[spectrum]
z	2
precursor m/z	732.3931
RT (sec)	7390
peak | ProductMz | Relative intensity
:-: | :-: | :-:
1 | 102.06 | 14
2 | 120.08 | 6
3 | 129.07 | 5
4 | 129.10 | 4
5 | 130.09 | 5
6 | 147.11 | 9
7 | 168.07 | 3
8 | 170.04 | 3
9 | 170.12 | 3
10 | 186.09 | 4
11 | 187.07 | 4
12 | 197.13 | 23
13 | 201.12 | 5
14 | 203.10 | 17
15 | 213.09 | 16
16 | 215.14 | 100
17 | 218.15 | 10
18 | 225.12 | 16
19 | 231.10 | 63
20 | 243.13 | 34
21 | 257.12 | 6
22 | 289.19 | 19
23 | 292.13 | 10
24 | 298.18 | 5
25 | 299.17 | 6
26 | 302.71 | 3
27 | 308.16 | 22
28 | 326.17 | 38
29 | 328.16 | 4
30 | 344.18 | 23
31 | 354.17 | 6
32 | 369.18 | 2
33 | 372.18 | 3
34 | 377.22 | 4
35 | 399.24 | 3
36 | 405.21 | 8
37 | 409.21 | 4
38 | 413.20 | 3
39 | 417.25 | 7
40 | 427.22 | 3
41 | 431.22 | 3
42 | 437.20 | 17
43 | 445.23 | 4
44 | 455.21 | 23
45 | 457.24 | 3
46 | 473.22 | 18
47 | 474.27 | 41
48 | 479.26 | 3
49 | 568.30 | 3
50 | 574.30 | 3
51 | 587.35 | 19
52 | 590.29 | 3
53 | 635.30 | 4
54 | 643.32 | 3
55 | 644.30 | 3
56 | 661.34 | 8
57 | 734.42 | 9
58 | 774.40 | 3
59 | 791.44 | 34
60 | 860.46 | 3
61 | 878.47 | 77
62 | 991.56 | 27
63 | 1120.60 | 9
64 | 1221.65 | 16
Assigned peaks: y1 +K at 147.11; y2 +A at 218.15; y3 +A at 289.19; y4 +Q at 417.25; y5 +G at 474.27; y6 +I at 587.35; y7 +F at 734.42; y8 +G at 791.44; y9 +S at 878.47; y10 +I at 991.56; y11 +E at 1120.60; y12 +T at 1221.65; b2 +EI at 243.13; b3 +T at 344.18; b4 +E at 473.22; y1-H2O at 129.10; y1-NH3 at 130.09; y2-NH3 at 201.12; y4-H2O at 399.24; y5-NH3 at 457.24; y9-H2O at 860.46; b2-H2O at 225.12; b3-H2O at 326.17; b4-H2O at 455.21; b5-H2O at 568.30; a1 at 102.06; a2 at 215.14; a4 at 445.23; GQ internal at 186.09; TE-CO internal at 203.10; TE-H2O internal at 213.09; TE internal at 231.10; GQA internal at 257.12; SGF internal at 292.13; IGQ internal at 299.17; GQAA internal at 328.16; ISGF internal at 405.21; imm. F at 120.08
Top hit: EITEISGFIGQAAK
Certainty: 0.99
Chemical formula: C65H106N16O22
Precursor mass error: +3.3 ppm
Backbone bonds with an ion: 12 of 13
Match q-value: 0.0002
Protein match: Putative phospholipase B-like 2 (F09B12.3, O62146)
Organism: Caenorhabditis elegans
Neutral mass: 1462.772 Da

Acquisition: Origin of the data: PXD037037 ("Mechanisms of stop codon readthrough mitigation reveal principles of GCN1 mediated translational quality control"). Organisms in this study: Caenorhabditis elegans and Homo sapiens. The peptides come from proteins digested with trypsin. Instrument: Q Exactive HF (fragmentation by HCD).